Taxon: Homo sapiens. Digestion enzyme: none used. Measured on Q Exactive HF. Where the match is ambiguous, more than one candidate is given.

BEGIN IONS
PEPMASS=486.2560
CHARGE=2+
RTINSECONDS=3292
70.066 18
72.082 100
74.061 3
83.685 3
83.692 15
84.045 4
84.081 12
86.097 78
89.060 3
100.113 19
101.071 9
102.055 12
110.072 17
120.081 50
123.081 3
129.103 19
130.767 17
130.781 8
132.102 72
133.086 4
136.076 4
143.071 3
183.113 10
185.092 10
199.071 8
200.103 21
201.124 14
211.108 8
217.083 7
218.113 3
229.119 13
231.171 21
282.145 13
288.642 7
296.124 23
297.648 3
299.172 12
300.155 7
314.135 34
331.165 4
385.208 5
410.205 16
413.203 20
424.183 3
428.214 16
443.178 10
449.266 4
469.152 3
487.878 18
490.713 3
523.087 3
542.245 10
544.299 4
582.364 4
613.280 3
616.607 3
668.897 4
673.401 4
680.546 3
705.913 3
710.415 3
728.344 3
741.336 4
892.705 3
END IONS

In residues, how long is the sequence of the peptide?
Its length is 9 residues.

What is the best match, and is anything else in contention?
EVAQPSEVL
ID confidence: 98%

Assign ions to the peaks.
132.10 is y1, 231.17 is y2, 544.30 is y5, 229.12 is b2, 300.16 is b3, 428.21 is b4, 741.34 is b7, 211.11 is b2-H2O, 282.15 is b3-H2O, 410.21 is b4-H2O, 102.06 is a1, 201.12 is a2, 185.09 is internal PS, 199.07 is internal SE-H2O, 200.10 is internal AQ, 217.08 is internal SE, 296.12 is internal PSE-H2O, 299.17 is internal VAQ, 314.14 is internal PSE, 413.20 is internal PSEV, 70.07 is imm(P), 72.08 is imm(V), 84.05 is imm(E-H2O), 86.10 is imm(L/I), 101.07 is imm(Q)

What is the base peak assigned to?
The peak at m/z 72.082 comes from imm(V), that is, the immonium ion of valine.

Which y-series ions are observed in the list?
y1, y2 and y5.

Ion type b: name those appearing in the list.
b2, b3, b4 and b7.

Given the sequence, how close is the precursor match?
The computed m/z is 486.2558; the error is therefore +0.3 ppm.